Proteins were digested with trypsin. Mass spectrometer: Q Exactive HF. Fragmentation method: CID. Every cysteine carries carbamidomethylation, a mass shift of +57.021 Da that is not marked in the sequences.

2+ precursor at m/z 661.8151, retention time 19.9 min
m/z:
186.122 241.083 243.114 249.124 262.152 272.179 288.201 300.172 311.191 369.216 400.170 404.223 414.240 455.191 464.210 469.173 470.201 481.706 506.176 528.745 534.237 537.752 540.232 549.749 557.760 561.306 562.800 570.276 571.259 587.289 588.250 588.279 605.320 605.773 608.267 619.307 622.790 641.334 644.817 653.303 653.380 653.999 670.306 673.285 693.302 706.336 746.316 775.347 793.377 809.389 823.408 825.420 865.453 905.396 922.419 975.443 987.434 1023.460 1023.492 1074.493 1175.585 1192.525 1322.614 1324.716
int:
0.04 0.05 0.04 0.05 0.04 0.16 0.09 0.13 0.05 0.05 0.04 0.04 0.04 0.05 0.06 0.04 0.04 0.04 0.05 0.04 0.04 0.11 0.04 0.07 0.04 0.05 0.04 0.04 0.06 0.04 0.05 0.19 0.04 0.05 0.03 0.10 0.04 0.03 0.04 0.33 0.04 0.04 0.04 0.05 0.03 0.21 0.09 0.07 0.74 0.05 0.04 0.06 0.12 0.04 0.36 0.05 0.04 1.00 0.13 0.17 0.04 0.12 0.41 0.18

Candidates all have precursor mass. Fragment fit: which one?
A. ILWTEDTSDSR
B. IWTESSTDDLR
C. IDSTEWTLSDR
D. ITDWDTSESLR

Candidate B.

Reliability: near certain, 99%
Annotated peaks: 272.179 is a2, 288.201 is y2, 300.172 is b2, 619.307 is y5, 653.303 is p-NH3++, 706.336 is y6, 775.347 is y7-H2O, 793.377 is y7, 905.396 is y8-NH3, 922.419 is y8, 1023.460 is y9, 1192.525 is y10-NH3